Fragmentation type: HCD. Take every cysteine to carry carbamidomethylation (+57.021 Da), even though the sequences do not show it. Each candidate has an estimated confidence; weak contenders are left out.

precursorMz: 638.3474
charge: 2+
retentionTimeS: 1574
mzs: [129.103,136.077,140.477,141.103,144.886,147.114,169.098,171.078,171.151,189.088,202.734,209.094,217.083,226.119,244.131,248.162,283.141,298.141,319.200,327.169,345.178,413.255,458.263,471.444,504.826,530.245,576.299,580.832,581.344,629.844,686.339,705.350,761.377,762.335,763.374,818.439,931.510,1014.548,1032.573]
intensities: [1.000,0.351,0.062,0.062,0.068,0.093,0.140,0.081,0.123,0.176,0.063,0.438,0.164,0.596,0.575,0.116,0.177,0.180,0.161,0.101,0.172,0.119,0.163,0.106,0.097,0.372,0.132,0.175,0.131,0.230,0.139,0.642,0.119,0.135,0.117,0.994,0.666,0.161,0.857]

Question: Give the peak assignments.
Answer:
ion	m/z
y(1)-H2O	129.103
y(1)	147.114
b(2)-H2O	226.119
b(2)	244.131
y(2)	248.162
y(3)	319.200
b(3)-H2O	327.169
b(3)	345.178
b(4)	458.263
y(5)	576.299
y(10)^2	580.832
prec-NH3^2	629.844
y(6)	705.350
y(7)	818.439
y(8)	931.510
y(9)-H2O	1014.548
y(9)	1032.573

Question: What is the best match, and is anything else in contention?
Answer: DKTIIEEQATK
Reliability: 99%